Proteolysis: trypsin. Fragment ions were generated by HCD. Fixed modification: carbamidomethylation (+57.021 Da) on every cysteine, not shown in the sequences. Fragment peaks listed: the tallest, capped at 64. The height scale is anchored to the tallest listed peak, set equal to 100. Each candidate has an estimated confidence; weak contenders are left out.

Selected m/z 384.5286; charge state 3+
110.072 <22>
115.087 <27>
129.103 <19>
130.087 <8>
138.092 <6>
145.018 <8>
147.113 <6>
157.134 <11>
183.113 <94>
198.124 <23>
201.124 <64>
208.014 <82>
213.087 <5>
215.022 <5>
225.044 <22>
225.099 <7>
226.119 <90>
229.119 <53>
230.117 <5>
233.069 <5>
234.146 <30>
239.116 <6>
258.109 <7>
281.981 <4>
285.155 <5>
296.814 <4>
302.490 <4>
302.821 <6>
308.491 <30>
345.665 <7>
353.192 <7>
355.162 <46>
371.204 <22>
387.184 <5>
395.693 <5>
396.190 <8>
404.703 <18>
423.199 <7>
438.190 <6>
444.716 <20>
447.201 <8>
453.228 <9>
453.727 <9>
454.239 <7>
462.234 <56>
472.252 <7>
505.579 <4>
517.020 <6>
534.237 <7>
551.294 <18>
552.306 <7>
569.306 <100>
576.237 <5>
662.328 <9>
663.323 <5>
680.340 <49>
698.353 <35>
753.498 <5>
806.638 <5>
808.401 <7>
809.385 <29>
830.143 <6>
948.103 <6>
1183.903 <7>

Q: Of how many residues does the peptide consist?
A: Peptide length = 10 residues.

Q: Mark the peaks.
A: 569.306 y5, 226.119 int PQ, 201.124 a2, 462.234 y8 2+, 229.119 b2, 680.340 y6-H2O, 355.162 int PQE, 698.353 y6, 308.491 y8 3+, 234.146 y2, 809.385 y7-NH3, 198.124 int PQ-CO, 371.204 y3, 110.072 imm(H), 129.103 y1-H2O, 551.294 y5-H2O, 404.703 y7-H2O 2+, 453.727 y8-H2O 2+ isotope, 453.228 y8-H2O 2+, 130.087 y1-NH3, 472.252 y4, 353.192 y3-H2O, 454.239 y4-H2O, 423.199 int PTHS, 258.109 int QE, 225.099 int HS, 808.401 y7-H2O, 239.116 int TH, 147.113 y1, 285.155 y5 2+, 213.087 int DP

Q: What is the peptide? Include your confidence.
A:
* IDPQEPTHSK, probability 0.99